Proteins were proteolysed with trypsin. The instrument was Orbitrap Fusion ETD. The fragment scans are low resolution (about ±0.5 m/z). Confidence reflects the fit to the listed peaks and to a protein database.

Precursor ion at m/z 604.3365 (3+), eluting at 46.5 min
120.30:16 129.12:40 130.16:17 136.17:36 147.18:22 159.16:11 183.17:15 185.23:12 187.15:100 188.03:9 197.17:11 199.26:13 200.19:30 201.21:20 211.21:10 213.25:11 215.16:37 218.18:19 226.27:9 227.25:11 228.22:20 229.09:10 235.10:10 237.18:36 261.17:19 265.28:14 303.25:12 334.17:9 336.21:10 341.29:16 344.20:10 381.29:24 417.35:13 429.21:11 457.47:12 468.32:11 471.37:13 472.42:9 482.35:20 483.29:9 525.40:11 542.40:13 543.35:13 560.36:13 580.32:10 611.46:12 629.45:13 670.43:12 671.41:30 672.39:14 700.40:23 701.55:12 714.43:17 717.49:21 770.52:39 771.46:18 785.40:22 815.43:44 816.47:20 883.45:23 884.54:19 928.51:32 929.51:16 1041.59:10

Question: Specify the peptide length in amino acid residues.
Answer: It has 16 residues.

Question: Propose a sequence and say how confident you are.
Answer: TLAKEQVLIDAFTYAK [near certain, 99%]

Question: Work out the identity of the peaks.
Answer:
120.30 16 ?
129.12 40 y1-H2O
130.16 17 ?
136.17 36 imm Y
147.18 22 y1
159.16 11 ?
183.17 15 ?
185.23 12 ?
187.15 100 a2
188.03 9 ?
197.17 11 b2-H2O
199.26 13 ?
200.19 30 y2-H2O
201.21 20 ?
211.21 10 ?
213.25 11 ?
215.16 37 b2
218.18 19 y2
226.27 9 ?
227.25 11 ?
228.22 20 ?
229.09 10 ?
235.10 10 ?
237.18 36 ?
261.17 19 ?
265.28 14 ?
303.25 12 ?
334.17 9 ?
336.21 10 b6(2+)
341.29 16 ?
344.20 10 ?
381.29 24 y3
417.35 13 ?
429.21 11 ?
457.47 12 ?
468.32 11 ?
471.37 13 ?
472.42 9 ?
482.35 20 y4
483.29 9 ?
525.40 11 ?
542.40 13 ?
543.35 13 b5
560.36 13 ?
580.32 10 ?
611.46 12 ?
629.45 13 y5
670.43 12 ?
671.41 30 b6
672.39 14 b6 13C
700.40 23 y6
701.55 12 y6 13C
714.43 17 ?
717.49 21 ?
770.52 39 b7
771.46 18 b7 13C
785.40 22 ?
815.43 44 y7
816.47 20 y7 13C
883.45 23 ?
884.54 19 ?
928.51 32 y8
929.51 16 y8 13C
1041.59 10 y9

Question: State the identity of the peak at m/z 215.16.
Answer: That peak, m/z 215.16, is b2: the first 2 residues (TL), charge 1+.

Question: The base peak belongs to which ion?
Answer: You are looking at a2 at m/z 187.15, which corresponds to the first 2 residues (TL), charge 1+, minus CO.